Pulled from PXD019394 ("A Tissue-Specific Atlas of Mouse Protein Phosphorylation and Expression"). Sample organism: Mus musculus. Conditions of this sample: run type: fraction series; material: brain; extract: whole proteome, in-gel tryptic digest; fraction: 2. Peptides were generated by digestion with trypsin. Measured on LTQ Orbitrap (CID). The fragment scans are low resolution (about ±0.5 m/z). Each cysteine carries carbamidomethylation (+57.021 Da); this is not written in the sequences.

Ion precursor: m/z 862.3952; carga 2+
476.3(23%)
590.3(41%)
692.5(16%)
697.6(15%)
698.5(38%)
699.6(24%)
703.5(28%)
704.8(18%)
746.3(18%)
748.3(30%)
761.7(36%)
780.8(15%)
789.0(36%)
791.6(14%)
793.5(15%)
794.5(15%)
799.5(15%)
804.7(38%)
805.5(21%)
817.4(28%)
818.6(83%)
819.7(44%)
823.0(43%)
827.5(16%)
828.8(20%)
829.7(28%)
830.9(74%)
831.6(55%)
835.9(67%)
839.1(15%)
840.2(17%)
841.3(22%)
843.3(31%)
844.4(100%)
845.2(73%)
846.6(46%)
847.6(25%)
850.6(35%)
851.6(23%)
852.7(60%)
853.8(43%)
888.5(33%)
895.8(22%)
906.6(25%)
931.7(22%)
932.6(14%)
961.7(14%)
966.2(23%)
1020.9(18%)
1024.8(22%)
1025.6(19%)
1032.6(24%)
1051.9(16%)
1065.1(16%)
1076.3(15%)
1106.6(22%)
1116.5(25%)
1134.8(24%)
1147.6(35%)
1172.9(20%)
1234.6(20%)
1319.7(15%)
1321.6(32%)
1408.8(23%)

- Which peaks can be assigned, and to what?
  818.6 (y7), 819.7 (y7+i), 590.3 (y5), 761.7 (y14²⁺), 1147.6 (y10), 1321.6 (y12), 703.5 (y6), 906.6 (b9), 1116.5 (b11-H2O), 1032.6 (y9), 476.3 (y4), 1408.8 (y13), 1106.6 (a11), 1234.6 (y11), 692.5 (b7), 1319.7 (b13)

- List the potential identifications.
  DSLSSSDTLDLNAEEK (99%)

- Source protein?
  [F-actin]-monooxygenase MICAL3 (Mical3, Q8CJ19), residues 625 to 640.

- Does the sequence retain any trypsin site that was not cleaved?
  There are none.

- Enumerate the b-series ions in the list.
  b7, b9 and b13.

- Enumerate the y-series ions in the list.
  y4, y5, y6, y7, y9, y10, y11, y12, y13 and y14.